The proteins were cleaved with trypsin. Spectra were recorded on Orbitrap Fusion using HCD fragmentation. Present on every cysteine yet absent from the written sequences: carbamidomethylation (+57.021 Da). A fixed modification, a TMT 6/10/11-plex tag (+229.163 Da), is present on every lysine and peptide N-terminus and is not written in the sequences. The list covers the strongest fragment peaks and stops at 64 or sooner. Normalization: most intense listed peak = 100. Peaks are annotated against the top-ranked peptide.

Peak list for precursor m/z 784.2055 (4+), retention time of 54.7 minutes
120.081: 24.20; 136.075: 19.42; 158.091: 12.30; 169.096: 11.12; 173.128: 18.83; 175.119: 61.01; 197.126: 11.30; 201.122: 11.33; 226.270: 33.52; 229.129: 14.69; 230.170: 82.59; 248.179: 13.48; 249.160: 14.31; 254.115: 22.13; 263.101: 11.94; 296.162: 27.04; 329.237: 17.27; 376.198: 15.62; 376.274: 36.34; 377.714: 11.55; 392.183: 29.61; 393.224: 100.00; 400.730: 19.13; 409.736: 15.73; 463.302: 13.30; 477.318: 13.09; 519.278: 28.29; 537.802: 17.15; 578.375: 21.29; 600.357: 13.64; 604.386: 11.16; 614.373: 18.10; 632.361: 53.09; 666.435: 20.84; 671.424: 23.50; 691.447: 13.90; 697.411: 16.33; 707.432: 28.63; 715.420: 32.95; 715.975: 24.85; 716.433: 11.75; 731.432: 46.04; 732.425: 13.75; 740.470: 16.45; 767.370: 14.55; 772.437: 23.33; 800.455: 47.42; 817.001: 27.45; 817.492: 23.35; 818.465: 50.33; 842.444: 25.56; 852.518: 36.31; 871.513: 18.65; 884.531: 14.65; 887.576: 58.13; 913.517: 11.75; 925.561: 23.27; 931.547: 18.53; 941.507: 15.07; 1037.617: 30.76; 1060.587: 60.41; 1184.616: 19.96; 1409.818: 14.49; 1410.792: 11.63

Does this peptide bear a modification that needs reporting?
No modifications to list.

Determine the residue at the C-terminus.
It is lysine (K).

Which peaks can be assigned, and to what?
y1 +K 376.27
y2 +T 477.32
y3 +T 578.38
y4 +L 691.45
y6 +PV 887.58
y8²⁺ +SK 666.44
y9²⁺ +V 715.98
y11²⁺ +SD 817.00
y12²⁺ +A 852.52
y16²⁺ 1037.62
b3 +MGT 519.28
b4 +L 632.36
b5 +V 731.43
b6 +S 818.47
b7 +L 931.55
b8 +E 1060.59
b6-H2O 800.46
intact tag 230.17

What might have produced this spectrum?
#1 MGTLVSLEPSSVASDVSKPVLTTK [confident]

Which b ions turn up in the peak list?
b3, b4, b5, b6, b7 and b8.

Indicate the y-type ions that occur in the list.
y1, y2, y3, y4, y6, y8, y9, y11, y12 and y16.